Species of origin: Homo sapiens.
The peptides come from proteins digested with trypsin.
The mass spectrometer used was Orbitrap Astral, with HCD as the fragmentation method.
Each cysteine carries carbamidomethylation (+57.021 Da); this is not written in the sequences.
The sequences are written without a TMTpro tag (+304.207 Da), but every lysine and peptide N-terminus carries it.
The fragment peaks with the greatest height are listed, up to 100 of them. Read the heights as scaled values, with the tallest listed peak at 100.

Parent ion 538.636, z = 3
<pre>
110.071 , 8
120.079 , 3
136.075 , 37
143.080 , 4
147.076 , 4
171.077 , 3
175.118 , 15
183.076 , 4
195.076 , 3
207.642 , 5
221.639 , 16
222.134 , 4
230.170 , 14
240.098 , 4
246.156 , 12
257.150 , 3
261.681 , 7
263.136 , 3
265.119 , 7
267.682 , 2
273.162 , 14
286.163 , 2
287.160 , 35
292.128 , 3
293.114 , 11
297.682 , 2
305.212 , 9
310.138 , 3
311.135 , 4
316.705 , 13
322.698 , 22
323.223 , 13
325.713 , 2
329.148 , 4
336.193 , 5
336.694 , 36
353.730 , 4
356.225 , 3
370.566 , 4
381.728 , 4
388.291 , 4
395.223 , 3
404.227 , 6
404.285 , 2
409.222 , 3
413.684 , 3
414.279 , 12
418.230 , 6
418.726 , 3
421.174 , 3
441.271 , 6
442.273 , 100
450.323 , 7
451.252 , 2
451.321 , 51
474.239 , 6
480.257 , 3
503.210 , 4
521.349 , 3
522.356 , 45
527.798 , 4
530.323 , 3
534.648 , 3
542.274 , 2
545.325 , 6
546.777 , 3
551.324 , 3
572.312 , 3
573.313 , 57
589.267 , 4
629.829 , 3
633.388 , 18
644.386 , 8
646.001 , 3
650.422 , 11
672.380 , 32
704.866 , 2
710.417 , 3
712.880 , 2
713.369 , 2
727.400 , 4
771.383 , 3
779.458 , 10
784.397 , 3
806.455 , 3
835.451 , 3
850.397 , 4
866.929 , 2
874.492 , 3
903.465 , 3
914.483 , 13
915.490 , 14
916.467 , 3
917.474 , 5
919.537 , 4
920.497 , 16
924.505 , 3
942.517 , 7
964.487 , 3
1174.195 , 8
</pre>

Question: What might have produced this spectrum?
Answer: HMVYEQAK (confidence 99%)

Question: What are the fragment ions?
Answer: 442.273 -> b1, 573.313 -> b2, 451.321 -> y1, 522.356 -> y2, 136.075 -> imm Y, 336.694 -> b3++, 287.160 -> b2++, 672.380 -> b3, 633.388 -> y3-NH3, 221.639 -> b1++, 414.279 -> a1, 650.422 -> y3, 293.114 -> internal YE, 779.458 -> y4, 305.212 -> cleaved tag, 110.071 -> imm H, 644.386 -> a3, 942.517 -> y5, 261.681 -> y2++, 265.119 -> internal YE-CO, 418.230 -> b4++, 545.325 -> a2, 311.135 -> internal EQA-H2O, 329.148 -> internal EQA, 964.487 -> b5, 546.777 -> b6++, 409.222 -> b4-H2O++, 421.174 -> internal YEQ, 263.136 -> internal VY, 835.451 -> b4, 924.505 -> y5-H2O, 325.713 -> y3++

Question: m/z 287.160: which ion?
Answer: The peak at m/z 287.160 comes from b2++, that is, the first 2 residues (HM), charge 2+.

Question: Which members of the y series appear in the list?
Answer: y1, y2, y3, y4 and y5.

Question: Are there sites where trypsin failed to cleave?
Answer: The peptide contains none.